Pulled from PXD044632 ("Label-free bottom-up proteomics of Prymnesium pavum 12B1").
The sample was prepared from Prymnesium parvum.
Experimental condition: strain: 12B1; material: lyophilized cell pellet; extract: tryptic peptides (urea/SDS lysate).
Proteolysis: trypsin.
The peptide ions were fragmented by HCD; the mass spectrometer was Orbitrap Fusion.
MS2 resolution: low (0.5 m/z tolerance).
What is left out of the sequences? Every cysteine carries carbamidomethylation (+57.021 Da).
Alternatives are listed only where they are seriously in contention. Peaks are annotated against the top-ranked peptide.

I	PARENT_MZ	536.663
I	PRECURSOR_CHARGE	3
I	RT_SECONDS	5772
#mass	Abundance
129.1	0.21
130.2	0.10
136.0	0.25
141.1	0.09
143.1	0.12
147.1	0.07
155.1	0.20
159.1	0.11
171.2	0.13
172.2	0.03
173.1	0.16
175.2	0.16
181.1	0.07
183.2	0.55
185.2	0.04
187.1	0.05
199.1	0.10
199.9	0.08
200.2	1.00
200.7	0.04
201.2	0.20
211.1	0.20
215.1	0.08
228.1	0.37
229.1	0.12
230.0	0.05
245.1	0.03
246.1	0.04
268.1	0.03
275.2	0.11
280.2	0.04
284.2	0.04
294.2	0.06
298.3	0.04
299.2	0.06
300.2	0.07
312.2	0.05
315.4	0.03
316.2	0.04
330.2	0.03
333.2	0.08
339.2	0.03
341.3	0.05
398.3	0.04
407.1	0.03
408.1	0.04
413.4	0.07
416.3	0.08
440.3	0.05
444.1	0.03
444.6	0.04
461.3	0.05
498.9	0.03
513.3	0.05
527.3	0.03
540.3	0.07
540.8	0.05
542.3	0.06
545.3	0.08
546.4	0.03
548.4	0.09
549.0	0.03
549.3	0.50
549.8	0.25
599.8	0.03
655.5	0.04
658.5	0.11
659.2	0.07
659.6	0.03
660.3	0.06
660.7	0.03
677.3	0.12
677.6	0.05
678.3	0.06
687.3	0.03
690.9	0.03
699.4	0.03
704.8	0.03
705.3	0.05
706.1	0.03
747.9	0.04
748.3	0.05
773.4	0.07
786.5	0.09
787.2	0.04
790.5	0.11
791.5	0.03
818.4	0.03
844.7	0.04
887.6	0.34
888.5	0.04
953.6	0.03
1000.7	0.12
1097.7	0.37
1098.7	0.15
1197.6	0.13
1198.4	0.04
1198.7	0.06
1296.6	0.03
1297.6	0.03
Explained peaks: b3++ = 171.2, y1 = 175.2, a2 = 200.2, b2-NH3 = 211.1, b2 = 228.1, b3 = 341.3, y3 = 416.3, y4 = 545.3, y4 13C = 546.4, y9++ = 549.3, y5 = 658.5, y6 = 786.5, y7 = 887.6, y7 13C = 888.5, y8 = 1000.7, y9 = 1097.7, y9 13C = 1098.7
Putative IDs: {"NIIGIPLTQLELKR": "99%"}
Modified residues: none | Chemical formula: C73H130N20O20 | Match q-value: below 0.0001 | From protein: LOV domain-containing protein (AB1Y20_009768, A0AB34K2J2) | Observed mass: 1606.967 Da